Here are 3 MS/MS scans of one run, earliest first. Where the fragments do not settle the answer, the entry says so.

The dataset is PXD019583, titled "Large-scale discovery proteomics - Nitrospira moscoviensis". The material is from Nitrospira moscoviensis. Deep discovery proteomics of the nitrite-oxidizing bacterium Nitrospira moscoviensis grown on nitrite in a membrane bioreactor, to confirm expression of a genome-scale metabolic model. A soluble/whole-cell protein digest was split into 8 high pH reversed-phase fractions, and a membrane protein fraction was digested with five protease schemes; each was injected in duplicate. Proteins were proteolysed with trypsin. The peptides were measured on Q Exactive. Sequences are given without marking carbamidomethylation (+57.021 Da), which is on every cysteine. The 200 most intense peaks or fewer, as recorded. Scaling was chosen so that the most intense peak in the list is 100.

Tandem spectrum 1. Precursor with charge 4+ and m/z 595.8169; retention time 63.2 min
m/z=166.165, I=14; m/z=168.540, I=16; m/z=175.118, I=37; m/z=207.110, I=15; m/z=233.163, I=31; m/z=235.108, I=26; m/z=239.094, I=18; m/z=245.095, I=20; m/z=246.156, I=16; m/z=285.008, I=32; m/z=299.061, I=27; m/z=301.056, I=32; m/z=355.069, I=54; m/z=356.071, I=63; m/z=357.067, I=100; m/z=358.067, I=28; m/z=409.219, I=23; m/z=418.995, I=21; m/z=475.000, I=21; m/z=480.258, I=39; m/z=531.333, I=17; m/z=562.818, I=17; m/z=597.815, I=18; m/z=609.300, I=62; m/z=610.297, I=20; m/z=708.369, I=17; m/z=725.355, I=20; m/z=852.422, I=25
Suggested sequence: LDRLPSFVKPM[Oxidation]VQGSVEAYAR with an M+1 precursor [good, 90%]
Bond coverage: 7 of 20
Ion assignments:
175.118	y1+
246.156	y2+
409.219	y3+
480.258	y4+
609.300	y5+
708.369	y6+
852.422	y8+

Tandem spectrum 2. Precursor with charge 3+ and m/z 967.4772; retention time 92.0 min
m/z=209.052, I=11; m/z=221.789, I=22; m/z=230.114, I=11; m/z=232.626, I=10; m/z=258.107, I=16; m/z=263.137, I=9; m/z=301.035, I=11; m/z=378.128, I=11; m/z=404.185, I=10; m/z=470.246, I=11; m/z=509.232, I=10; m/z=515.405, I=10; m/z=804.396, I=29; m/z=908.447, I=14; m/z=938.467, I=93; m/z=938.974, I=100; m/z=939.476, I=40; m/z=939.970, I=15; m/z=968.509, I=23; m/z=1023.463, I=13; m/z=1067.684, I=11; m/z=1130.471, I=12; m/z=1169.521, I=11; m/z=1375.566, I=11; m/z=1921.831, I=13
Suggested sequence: EAGFQEVYVPPAAGDSGAALGAALWHSAR with an M+2 precursor [tentative, 60%]; or other [tentative, 40%]
Ion assignments:
470.246	y4+
938.467	y20++
258.107	b3+
1023.463	b9+
230.114	a3+
263.137	VY internal
509.232	PPAAGD internal
938.974	y20++ M+1
939.476	y20++ M+2
939.970	y20++ M+3

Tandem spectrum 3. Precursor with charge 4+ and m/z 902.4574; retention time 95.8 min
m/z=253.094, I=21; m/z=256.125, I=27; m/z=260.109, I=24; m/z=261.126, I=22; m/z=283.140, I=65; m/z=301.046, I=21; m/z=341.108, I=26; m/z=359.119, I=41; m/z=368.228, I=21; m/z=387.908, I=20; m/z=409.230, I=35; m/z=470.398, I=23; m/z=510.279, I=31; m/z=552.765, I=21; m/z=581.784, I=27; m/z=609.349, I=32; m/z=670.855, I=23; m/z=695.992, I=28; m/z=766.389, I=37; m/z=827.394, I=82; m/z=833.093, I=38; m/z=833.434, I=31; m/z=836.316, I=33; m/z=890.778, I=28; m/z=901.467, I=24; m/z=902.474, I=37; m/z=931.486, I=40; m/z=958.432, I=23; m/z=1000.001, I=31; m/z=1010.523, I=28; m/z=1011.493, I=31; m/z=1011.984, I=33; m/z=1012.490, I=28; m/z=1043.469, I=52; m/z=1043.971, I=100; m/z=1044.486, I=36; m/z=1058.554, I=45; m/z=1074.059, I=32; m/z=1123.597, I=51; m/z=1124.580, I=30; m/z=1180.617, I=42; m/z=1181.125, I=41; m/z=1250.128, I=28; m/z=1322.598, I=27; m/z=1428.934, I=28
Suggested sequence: VLQASPAVDEIILAVPQSEM[Oxidation]DYCLSHLVTPHR with an M+2 precursor [tentative, 55%]; or other [tentative, 45%]
Ion assignments:
409.230	y3+
510.279	y4+
609.349	y5+
1043.469	y17++
695.992	y17+++
1010.523	b10+
1123.597	b11+
1043.971	y17++ M+1